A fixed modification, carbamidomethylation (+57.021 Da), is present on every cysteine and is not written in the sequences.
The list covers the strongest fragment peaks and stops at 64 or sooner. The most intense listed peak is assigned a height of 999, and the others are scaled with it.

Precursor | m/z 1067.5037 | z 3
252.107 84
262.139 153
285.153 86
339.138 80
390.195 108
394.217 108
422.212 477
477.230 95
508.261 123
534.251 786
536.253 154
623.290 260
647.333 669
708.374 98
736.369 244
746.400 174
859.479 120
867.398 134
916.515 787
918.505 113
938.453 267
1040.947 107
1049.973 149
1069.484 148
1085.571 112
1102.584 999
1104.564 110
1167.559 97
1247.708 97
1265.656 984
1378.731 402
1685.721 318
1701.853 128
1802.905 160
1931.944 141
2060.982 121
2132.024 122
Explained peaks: 252.107 is internal HN | 262.139 is y2 | 285.153 is b3 | 339.138 is internal HNS | 390.195 is y3 | 394.217 is a4 | 422.212 is b4 | 477.230 is y4 | 508.261 is a5 | 534.251 is y5 | 536.253 is b5 | 623.290 is b6 | 647.333 is y6 | 708.374 is a7 | 736.369 is b7 | 746.400 is y7 | 859.479 is y8 | 867.398 is b8 | 916.515 is y9 | 938.453 is b9 | 1040.947 is b19-H2O^2 | 1049.973 is b19^2 | 1069.484 is b10 | 1085.571 is y10-NH3 | 1102.584 is y10 | 1167.559 is y21^2 | 1265.656 is y11 | 1378.731 is y12 | 1685.721 is b16 | 1701.853 is y15 | 1802.905 is y16 | 1931.944 is y17 | 2060.982 is y18 | 2132.024 is y19
Possible identities:
1. NVAHNSLMAMAEETGEHLYWGLVLGSQDK, 0.90
Modified residues: none; Calculated mass: 3199.5067 Da; Precursor error: -5.4 ppm; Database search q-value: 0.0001; Precursor neutral mass: 3199.489 Da

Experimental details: Protein cleavage by trypsin. Run on Q Exactive Plus.